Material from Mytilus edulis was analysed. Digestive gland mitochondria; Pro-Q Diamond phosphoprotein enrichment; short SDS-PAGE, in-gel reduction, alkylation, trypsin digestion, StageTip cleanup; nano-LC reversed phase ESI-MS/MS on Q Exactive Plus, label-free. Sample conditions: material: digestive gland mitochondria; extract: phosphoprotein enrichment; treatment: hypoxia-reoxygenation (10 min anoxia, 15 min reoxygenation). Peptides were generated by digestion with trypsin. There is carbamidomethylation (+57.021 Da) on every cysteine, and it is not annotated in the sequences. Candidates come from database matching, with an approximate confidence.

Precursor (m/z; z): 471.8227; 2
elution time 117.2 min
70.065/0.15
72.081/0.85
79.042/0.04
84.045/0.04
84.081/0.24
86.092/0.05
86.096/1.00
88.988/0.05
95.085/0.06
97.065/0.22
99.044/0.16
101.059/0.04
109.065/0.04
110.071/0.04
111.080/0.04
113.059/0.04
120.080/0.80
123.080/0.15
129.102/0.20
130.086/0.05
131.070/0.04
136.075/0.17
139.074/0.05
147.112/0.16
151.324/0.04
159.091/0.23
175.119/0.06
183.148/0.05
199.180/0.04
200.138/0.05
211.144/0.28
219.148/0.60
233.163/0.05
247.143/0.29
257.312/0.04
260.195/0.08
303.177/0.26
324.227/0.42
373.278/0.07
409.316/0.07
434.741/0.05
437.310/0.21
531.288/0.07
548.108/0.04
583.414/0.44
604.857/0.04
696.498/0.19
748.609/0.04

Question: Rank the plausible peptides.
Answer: VFLPLLLK (98%)

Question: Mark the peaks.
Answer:
147.112 → y(1)
260.195 → y(2)
373.278 → y(3)
583.414 → y(5)
696.498 → y(6)
247.143 → b(2)
129.102 → y(1)-18
130.086 → y(1)-17
219.148 → a(2)
183.148 → int LP-28
211.144 → int LP
324.227 → int LPL
437.310 → int LPLL
70.065 → imm(P)
72.081 → imm(V)
84.081 → imm(K-17)
86.096 → imm(L/I)
120.080 → imm(F)

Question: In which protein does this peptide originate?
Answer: Uncharacterized protein (MEDL_16650, A0A8S3QY86), residues 193 to 200.

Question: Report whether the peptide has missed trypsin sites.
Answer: No.

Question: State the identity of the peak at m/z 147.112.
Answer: m/z 147.112 = y(1); the last residue (K), charge 1+.